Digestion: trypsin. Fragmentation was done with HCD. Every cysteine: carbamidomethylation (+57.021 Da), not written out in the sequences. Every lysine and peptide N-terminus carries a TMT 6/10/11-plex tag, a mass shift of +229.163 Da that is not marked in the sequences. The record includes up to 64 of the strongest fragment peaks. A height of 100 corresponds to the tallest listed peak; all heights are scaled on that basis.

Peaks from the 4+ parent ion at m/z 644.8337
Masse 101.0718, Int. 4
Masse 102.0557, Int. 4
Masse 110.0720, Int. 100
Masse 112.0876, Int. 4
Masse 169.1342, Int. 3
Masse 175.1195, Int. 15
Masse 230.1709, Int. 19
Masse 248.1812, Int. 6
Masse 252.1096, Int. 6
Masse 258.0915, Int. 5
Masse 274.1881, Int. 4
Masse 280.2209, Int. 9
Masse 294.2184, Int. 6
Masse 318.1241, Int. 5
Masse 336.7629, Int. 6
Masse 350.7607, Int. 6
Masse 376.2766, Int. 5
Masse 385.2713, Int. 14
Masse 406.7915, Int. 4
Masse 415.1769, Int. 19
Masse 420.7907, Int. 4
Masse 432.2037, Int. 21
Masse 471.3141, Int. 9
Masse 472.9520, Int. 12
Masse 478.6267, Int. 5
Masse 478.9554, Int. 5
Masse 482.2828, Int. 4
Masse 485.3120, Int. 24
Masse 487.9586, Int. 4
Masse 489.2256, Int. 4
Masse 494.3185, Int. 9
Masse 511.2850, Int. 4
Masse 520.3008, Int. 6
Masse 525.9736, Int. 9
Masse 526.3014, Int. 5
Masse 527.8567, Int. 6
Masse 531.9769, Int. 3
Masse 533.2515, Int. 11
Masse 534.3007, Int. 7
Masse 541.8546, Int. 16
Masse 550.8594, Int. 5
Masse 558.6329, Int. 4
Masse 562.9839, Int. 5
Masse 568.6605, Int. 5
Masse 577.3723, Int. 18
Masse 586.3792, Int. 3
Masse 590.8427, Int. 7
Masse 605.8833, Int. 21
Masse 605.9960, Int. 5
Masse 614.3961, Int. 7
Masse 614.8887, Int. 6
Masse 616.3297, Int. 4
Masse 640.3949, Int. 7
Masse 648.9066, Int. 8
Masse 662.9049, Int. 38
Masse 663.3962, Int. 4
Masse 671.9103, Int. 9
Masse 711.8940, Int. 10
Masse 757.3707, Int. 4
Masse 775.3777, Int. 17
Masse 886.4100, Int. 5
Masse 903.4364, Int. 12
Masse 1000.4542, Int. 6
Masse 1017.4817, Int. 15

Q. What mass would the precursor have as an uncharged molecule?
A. Neutral mass: 2575.306 Da; formula: (m/z − 1.00728) × 4.

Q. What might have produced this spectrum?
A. KLS[+79.9663]AELAGNHNQELTPCR (confidence 99%)

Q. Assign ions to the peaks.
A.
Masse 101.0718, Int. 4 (imm Q)
Masse 102.0557, Int. 4 (imm E)
Masse 110.0720, Int. 100 (imm H)
Masse 112.0876, Int. 4 (imm R-NH3)
Masse 169.1342, Int. 3 (n/a)
Masse 175.1195, Int. 15 (y1)
Masse 230.1709, Int. 19 (tag ion)
Masse 248.1812, Int. 6 (n/a)
Masse 252.1096, Int. 6 (internal NH)
Masse 258.0915, Int. 5 (internal PC)
Masse 274.1881, Int. 4 (n/a)
Masse 280.2209, Int. 9 (n/a)
Masse 294.2184, Int. 6 (b1 2+)
Masse 318.1241, Int. 5 (y2-NH3)
Masse 336.7629, Int. 6 (n/a)
Masse 350.7607, Int. 6 (b2 2+)
Masse 376.2766, Int. 5 (n/a)
Masse 385.2713, Int. 14 (b3-H3PO4 2+)
Masse 406.7915, Int. 4 (n/a)
Masse 415.1769, Int. 19 (y3-NH3)
Masse 420.7907, Int. 4 (b4-H3PO4 2+)
Masse 432.2037, Int. 21 (y3)
Masse 471.3141, Int. 9 (n/a)
Masse 472.9520, Int. 12 (n/a)
Masse 478.6267, Int. 5 (n/a)
Masse 478.9554, Int. 5 (n/a)
Masse 482.2828, Int. 4 (n/a)
Masse 485.3120, Int. 24 (b5-H3PO4 2+)
Masse 487.9586, Int. 4 (n/a)
Masse 489.2256, Int. 4 (n/a)
Masse 494.3185, Int. 9 (n/a)
Masse 511.2850, Int. 4 (n/a)
Masse 520.3008, Int. 6 (n/a)
Masse 525.9736, Int. 9 (n/a)
Masse 526.3014, Int. 5 (n/a)
Masse 527.8567, Int. 6 (n/a)
Masse 531.9769, Int. 3 (n/a)
Masse 533.2515, Int. 11 (y4)
Masse 534.3007, Int. 7 (b5 2+)
Masse 541.8546, Int. 16 (b6-H3PO4 2+)
Masse 550.8594, Int. 5 (n/a)
Masse 558.6329, Int. 4 (b11 3+)
Masse 562.9839, Int. 5 (n/a)
Masse 568.6605, Int. 5 (n/a)
Masse 577.3723, Int. 18 (b7-H3PO4 2+)
Masse 586.3792, Int. 3 (n/a)
Masse 590.8427, Int. 7 (b6 2+)
Masse 605.8833, Int. 21 (b8-H3PO4 2+)
Masse 605.9960, Int. 5 (n/a)
Masse 614.3961, Int. 7 (n/a)
Masse 614.8887, Int. 6 (n/a)
Masse 616.3297, Int. 4 (n/a)
Masse 640.3949, Int. 7 (n/a)
Masse 648.9066, Int. 8 (n/a)
Masse 662.9049, Int. 38 (b9-H3PO4 2+)
Masse 663.3962, Int. 4 (n/a)
Masse 671.9103, Int. 9 (n/a)
Masse 711.8940, Int. 10 (b9 2+)
Masse 757.3707, Int. 4 (y6-H2O)
Masse 775.3777, Int. 17 (y6)
Masse 886.4100, Int. 5 (y7-NH3)
Masse 903.4364, Int. 12 (y7)
Masse 1000.4542, Int. 6 (y8-NH3)
Masse 1017.4817, Int. 15 (y8)

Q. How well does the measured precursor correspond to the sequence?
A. Taking 644.8319 as the calculated m/z, the error equals +2.8 ppm.

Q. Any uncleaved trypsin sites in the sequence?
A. 1 skipped, after K1.

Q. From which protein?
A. Potassium channel subfamily K member 2 (Kcnk2, P97438), residues 364 to 381.